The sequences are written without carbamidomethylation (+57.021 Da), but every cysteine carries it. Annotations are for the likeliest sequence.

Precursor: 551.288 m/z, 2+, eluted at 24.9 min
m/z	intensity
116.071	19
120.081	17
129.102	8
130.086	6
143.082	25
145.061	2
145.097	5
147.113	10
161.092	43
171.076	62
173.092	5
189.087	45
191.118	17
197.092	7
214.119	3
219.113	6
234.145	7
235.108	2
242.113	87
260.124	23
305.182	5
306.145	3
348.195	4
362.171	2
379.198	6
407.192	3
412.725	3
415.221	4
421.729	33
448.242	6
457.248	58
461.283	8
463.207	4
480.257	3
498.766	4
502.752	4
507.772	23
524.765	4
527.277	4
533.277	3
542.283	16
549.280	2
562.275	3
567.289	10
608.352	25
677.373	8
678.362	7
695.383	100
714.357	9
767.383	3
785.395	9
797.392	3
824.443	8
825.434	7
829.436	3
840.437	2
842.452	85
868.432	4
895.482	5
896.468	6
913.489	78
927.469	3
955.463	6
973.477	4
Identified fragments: y1+ +K at 147.113; y2+ +S at 234.145; y3+ +A at 305.182; y4+ +R at 461.283; y5+ +F at 608.352; y6+ +S at 695.383; y6++ at 348.195; y7+ +F at 842.452; y7++ at 421.729; y8+ +A at 913.489; y8++ at 457.248; y9++ +T at 507.772; b2+ +ST at 189.087; b3+ +A at 260.124; b4+ +F at 407.192; b7+ +SFR at 797.392; b8+ +A at 868.432; b9+ +S at 955.463; y1-H2O+ at 129.102; y1-NH3+ at 130.086; y6-H2O+ at 677.373; y6-NH3+ at 678.362; y7-H2O+ at 824.443; y7-H2O++ at 412.725; y8-H2O+ at 895.482; y8-NH3+ at 896.468; y8-H2O++ at 448.242; y9-H2O++ at 498.766; b2-H2O+ at 171.076; b3-H2O+ at 242.113; a2+ at 161.092; a4+ at 379.198; a8+ at 840.437; a9+ at 927.469; precursor-H2O++ at 542.283; internal TA-CO at 145.097; internal TA at 173.092; internal AF-CO at 191.118; internal AF at 219.113; internal FS at 235.108; internal AFS at 306.145; immonium F at 120.081
Candidate peptides:
- STAFSFRASK: very high, 99%
Mods: none
Theoretical neutral mass: 1100.5615 Da
Observed mass: 1100.561 Da

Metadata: Fragmentation was done with HCD. No biological sample was used; the peptides were synthesised.